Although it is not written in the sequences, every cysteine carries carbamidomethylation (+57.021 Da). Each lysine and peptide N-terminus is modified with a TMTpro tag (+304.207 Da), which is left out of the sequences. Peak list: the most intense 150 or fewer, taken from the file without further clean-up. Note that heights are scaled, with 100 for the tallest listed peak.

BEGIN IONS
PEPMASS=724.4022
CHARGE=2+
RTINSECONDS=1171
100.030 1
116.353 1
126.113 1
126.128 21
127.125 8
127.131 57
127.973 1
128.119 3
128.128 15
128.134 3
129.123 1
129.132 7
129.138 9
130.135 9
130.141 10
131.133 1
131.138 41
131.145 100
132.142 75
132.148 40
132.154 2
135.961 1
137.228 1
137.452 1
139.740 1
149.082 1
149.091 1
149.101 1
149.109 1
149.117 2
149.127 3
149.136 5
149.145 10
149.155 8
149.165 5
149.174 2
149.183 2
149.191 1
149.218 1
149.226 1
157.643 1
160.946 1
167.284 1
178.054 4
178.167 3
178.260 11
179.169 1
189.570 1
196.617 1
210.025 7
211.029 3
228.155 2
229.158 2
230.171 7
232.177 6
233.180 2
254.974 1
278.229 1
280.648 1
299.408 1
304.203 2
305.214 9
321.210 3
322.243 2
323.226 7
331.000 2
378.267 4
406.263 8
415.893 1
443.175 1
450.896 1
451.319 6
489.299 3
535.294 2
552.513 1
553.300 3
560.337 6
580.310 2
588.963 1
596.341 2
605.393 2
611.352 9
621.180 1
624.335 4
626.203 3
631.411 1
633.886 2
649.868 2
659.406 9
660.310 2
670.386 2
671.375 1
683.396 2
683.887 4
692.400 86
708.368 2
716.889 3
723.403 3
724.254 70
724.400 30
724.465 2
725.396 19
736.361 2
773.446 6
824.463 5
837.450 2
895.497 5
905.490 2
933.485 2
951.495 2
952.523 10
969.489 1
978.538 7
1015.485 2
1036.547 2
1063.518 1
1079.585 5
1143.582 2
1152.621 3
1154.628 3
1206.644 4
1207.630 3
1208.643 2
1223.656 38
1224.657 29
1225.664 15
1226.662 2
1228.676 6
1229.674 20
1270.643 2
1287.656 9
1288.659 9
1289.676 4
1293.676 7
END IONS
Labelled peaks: 451.319 -> y1 +K | 611.352 -> y2 +C | 824.463 -> y4 +VN | 895.497 -> y5 +A | 406.263 -> b1 +T | 553.300 -> b2 +M(+15.99) | 624.335 -> b3 +A | 837.450 -> b5 +VN | 708.368 -> y3-17 | 978.538 -> y6-64 | 489.299 -> b2-64 | 535.294 -> b2-18 | 560.337 -> b3-64 | 659.406 -> b4-64 | 773.446 -> b5-64 | 933.485 -> b6-64 | 378.267 -> a1 | 596.341 -> a3 | 692.400 -> precursor-64^2+ | 724.400 -> precursor^2+ | 305.214 -> cleaved tag | 126.128 -> tag reporter | 127.125 -> tag reporter | 127.131 -> tag reporter | 128.128 -> tag reporter | 128.134 -> tag reporter | 129.132 -> tag reporter | 129.138 -> tag reporter | 130.135 -> tag reporter | 130.141 -> tag reporter | 131.133 -> tag reporter | 131.138 -> tag reporter | 131.145 -> tag reporter | 132.142 -> tag reporter | 132.148 -> tag reporter | 132.154 -> tag reporter
Ranked matches:
  TM(+15.99)AVNCK	0.90
Chemical formula: C48[13C]14H108N12[15N]4O18S2
Calculated monoisotopic mass: 1446.7820 Da
Mass error: +5.4 ppm
Share of listed intensity explained: 58%
Bonds covered: 5 of 6
Protein match: Titin (Ttn, A2ASS6)
Location: 27661-27667
Protein's organism: Mus musculus
Measured neutral mass: 1446.790 Da
Residues whose order the peaks leave open: V4-N5

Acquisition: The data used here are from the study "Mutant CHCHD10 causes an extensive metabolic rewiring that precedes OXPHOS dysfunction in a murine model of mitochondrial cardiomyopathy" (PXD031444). Sampled organism(s): Mus musculus. Recorded for this sample: material: heart. Proteins were digested with trypsin. MS/MS on Orbitrap Fusion Lumos, fragmentation by HCD.